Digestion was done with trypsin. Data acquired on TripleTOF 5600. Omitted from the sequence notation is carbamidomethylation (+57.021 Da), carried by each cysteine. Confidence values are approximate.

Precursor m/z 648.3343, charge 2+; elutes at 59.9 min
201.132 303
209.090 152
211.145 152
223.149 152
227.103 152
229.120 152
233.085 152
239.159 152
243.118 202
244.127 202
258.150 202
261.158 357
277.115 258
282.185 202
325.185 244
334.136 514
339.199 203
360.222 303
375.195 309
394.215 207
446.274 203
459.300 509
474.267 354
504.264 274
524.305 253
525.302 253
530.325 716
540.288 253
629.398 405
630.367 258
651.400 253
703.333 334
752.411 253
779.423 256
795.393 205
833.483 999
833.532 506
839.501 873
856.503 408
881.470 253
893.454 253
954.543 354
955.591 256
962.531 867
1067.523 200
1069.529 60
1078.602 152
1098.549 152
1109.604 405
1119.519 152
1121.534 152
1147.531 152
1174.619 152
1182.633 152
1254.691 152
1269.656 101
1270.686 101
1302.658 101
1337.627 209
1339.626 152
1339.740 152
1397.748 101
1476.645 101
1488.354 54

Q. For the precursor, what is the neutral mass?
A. 1294.654 Da, where the mass equals 2 times (m/z − 1.00728).

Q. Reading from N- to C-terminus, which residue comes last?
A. Residue: lysine (K).

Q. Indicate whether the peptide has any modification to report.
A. None.

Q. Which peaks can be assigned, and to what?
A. 261.158 [y2 +NK], 360.222 [y3 +V], 459.300 [y4 +V], 530.325 [y5 +A], 629.398 [y6 +V], 833.483 [y8 +GF], 962.531 [y9 +E], 1109.604 [y10 +F], 334.136 [b3 +GEF], 244.127 [y2-NH3]

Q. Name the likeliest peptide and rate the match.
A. GEFEGFVAVVNK 99%

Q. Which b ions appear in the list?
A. b3.

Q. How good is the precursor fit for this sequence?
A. Since the calculated m/z is 648.3352, the error works out to -1.3 ppm.

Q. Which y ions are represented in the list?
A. y2, y3, y4, y5, y6, y8, y9 and y10.

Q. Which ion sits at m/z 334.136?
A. At m/z 334.136 the ion is b3, which denotes the first 3 residues (GEF), charge 1+.